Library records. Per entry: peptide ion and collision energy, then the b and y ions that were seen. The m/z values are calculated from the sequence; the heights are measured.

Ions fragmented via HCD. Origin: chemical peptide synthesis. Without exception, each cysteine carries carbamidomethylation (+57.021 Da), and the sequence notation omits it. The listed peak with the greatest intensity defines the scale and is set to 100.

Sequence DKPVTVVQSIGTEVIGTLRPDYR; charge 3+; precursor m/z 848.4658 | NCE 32
> 175.119   11 = y1
> 244.129   5 = b2
> 338.182   100 = y2
> 738.894   20 = y13++
> 795.436   12 = y14++
> 838.952   38 = y15++
> 902.981   31 = y16++
> 952.515   61 = y17++
> 1002.050   24 = y18++
> 1052.573   64 = y19++
> 1102.108   8 = y20++
> 1103.608   6 = b21++
> 1150.634   66 = y21++

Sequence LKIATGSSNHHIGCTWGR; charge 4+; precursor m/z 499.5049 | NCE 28
> 175.119   5 = y1
> 232.140   21 = y2
> 242.186   41 = b2
> 260.137   5 = y4++
> 340.153   5 = y5++
> 355.270   15 = b3
> 413.193   3 = y10+++
> 418.220   30 = y3
> 425.205   10 = y7++
> 426.307   3 = b4
> 439.574   6 = b13+++
> 442.204   6 = y11+++
> 490.221   20 = y13+++
> 492.917   6 = b14+++
> 493.735   9 = y8++
> 519.267   29 = y4
> 523.904   41 = y14+++
> 547.583   48 = y15+++
> 562.264   15 = y9++
> 573.804   19 = b11++
> 584.377   3 = b6
> 585.278   71 = y16+++
> 619.286   13 = y10++
> 627.976   47 = y17+++
> 630.346   3 = b12++
> 658.857   4 = b13++
> 662.802   24 = y11++
> 679.298   12 = y5
> 706.318   22 = y12++
> 734.829   51 = y13++
> 736.320   38 = y6
> 738.872   5 = b14++
> 785.352   100 = y14++
> 820.871   49 = y15++
> 849.404   9 = y7
> 877.413   5 = y16++
> 986.463   6 = y8

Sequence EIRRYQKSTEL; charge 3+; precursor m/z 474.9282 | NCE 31
> 132.102   48 = y1
> 243.134   27 = b2
> 423.733   20 = b6++
> 487.780   7 = b7++
> 531.296   9 = b8++
> 581.820   24 = b9++
> 590.825   11 = y9++
> 646.341   100 = b10++

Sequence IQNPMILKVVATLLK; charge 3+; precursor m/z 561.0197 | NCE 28
> 147.113   19 = y1
> 187.144   1 = y3++
> 242.150   30 = b2
> 260.197   7 = y2
> 356.193   9 = b3
> 474.329   2 = y4
> 545.366   6 = y5
> 614.907   5 = y11++
> 644.434   8 = y6
> 663.433   39 = y12++
> 697.370   2 = b6
> 720.455   100 = y13++
> 743.503   14 = y7
> 784.484   33 = y14++
> 871.598   7 = y8
> 984.682   8 = y9
> 1097.766   3 = y10

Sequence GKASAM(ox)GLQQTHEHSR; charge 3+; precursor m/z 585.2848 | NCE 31
> 175.119   6 = y1
> 186.124   55 = b2
> 257.161   12 = b3
> 399.210   6 = y3
> 528.253   9 = y4
> 596.794   22 = y10++
> 665.311   17 = y5
> 670.312   20 = y11++
> 705.831   27 = y12++
> 749.347   60 = y13++
> 766.359   8 = y6
> 784.865   100 = y14++
> 1022.476   10 = y8

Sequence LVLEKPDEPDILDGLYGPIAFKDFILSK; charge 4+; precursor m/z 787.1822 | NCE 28
> 147.113   11 = y1
> 213.160   79 = b2
> 234.145   32 = y2
> 326.244   11 = b3
> 347.229   20 = y3
> 455.286   9 = b4
> 460.313   4 = y4
> 499.289   2 = y8++
> 511.282   1 = b9++
> 534.808   3 = y9++
> 568.795   21 = b10++
> 583.381   4 = b5
> 607.381   11 = y5
> 625.337   10 = b11++
> 639.876   29 = y11++
> 668.387   60 = y12++
> 681.879   3 = b12++
> 722.408   8 = y6
> 739.393   2 = b13++
> 741.408   10 = y20+++
> 749.919   79 = y13++
> 767.904   2 = b14++
> 806.461   13 = y14++
> 834.972   56 = y15++
> 850.503   8 = y7
> 855.116   3 = y23+++
> 892.485   100 = y16++
> 897.814   9 = y24+++
> 940.828   2 = y25+++
> 949.027   46 = y17++
> 978.523   21 = y26+++
> 997.572   17 = y8
> 1005.569   7 = y18++
> 1011.546   5 = y27+++
> 1039.556   4 = b19++
> 1063.083   4 = y19++
> 1068.609   17 = y9
> 1111.609   8 = y20++
> 1136.583   57 = b10
> 1176.130   2 = y21++
> 1181.693   3 = y10
> 1249.667   20 = b11
> 1278.746   16 = y11
> 1282.170   17 = y23++
> 1335.767   24 = y12
> 1498.830   8 = y13
> 1668.936   2 = y15

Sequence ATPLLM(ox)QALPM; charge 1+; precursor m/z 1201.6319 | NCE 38
> 173.092   28 = b2
> 247.111   66 = y2
> 270.145   52 = b3
> 383.229   100 = b4
> 496.313   66 = b5
> 643.348   13 = b6
> 842.444   11 = b8